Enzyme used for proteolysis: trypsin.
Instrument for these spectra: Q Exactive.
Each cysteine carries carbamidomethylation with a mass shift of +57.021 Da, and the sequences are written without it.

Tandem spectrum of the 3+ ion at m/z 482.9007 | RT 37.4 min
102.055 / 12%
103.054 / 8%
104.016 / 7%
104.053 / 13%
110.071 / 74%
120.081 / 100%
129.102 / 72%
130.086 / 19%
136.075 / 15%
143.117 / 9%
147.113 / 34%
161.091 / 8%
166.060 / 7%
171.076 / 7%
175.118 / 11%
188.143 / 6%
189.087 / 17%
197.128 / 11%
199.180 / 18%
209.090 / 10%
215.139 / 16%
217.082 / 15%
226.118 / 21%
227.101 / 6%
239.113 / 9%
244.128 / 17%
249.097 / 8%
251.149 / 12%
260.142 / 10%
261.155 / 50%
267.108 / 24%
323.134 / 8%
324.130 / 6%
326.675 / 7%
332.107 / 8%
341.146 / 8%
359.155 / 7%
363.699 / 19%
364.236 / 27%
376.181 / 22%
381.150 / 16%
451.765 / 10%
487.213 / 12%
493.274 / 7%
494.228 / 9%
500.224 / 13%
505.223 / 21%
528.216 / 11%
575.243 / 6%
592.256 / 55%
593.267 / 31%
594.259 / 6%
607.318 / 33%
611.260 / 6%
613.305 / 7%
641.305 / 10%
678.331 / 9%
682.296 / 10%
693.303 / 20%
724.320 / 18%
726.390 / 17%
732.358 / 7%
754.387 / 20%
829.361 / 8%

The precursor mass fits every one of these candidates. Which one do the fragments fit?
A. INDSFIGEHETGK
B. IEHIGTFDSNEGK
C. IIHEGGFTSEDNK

C fits best. Matching b and y ions: 1 for A, 2 for B and 10 for C.

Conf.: firm, 99%
Fragment matches: {"E immonium": 102.055, "H immonium": 110.071, "F immonium": 120.081, "y1-H2O": 129.102, "y1-NH3": 130.086, "y1": 147.113, "int(TS-CO)": 161.091, "int(TS-H2O)": 171.076, "int(TS)": 189.087, "a2": 199.180, "int(SE)": 217.082, "int(HE-CO)": 239.113, "y2-NH3": 244.128, "int(HE-H2O)": 249.097, "int(IH)": 251.149, "y2": 261.155, "int(HE)": 267.108, "int(HEG)": 324.130, "int(SED)": 332.107, "y3-NH3": 359.155, "b3": 364.236, "y3": 376.181, "int(HEGG)": 381.150, "y4-H2O": 487.213, "b4": 493.274, "y4": 505.223, "y5": 592.256, "b6": 607.318, "y6": 693.303, "a7": 726.390, "b7": 754.387}